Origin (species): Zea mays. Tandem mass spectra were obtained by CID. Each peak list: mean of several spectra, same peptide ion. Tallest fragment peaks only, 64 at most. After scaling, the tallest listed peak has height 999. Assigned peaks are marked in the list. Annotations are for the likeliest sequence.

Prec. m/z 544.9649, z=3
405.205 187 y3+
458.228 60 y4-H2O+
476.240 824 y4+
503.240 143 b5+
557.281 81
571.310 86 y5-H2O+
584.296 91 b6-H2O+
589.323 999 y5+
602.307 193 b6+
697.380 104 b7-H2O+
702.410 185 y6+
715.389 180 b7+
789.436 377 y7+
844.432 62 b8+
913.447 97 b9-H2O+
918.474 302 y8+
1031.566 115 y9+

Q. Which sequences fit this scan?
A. SSTVQVLESLLATER
How sure: 99%

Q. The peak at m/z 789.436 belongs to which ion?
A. Identity of m/z 789.436: y7+ - the last 7 residues (SLLATER), charge 1+.